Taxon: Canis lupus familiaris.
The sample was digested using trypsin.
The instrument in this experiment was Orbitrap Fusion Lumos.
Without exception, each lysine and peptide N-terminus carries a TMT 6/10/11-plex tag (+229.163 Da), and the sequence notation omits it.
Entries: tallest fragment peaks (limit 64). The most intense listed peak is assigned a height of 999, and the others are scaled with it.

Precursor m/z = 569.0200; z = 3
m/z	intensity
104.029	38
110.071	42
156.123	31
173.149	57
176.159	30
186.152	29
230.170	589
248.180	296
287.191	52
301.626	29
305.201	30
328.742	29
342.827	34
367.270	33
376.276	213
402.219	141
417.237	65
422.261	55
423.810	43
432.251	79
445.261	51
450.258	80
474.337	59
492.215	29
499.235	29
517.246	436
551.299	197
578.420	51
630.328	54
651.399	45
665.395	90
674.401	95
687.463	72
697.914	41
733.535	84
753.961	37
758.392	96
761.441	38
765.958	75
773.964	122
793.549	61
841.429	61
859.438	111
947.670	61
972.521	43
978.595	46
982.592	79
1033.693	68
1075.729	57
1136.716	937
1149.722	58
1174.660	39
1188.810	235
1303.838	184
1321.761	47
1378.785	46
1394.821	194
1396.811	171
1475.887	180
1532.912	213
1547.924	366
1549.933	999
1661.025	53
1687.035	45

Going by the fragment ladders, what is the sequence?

At charge 3+, a precursor m/z of 569.0200 gives a neutral mass of 1704.038 Da.

Stepping through the y ions from the C-terminus, beginning from water plus a proton (19.018):
y1 376.276: +357.258 = K(+229.16)
y2 733.535: +357.259 = K(+229.16)
y4 947.670: +214.135 = a mass that would fit L/I + T
y5 1075.729: +128.059 = Q
y6 1188.810: +113.081 = L/I
y7 1303.838: +115.028 = D
What is left from the last y ion to MH+: 401.21 = a mass that would fit D + G, after taking off the terminal +229.16

Reading the b ions from the N-terminus, with a proton (1.007) as the start:
b1 287.191: +286.184 = G with the terminal +229.16
b2 402.219: +115.028 = D
b3 517.246: +115.027 = D
b4 630.328: +113.082 = L/I
b5 758.392: +128.064 = Q
b6 859.438: +101.046 = T
b7 972.521: +113.083 = L/I
Last b -> MH+ - H2O (whole peptide): 714.51 = possibly K(+229.16) + K(+229.16)

Match: GDDLQTIKK, calculated mass 1704.039 Da. Telling L from I takes more than these masses.

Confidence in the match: 99%
Explained peaks:
mz,ion
230.17,cleaved tag
287.19,b1
367.27,y2++
376.28,y1
402.22,b2
423.81,y3++
474.34,y4++
499.24,b3-H2O
517.25,b3
630.33,b4
665.40,b8++
733.54,y2
758.39,b5
841.43,b6-H2O
859.44,b6
947.67,y4
972.52,b7
1075.73,y5
1188.81,y6
1303.84,y7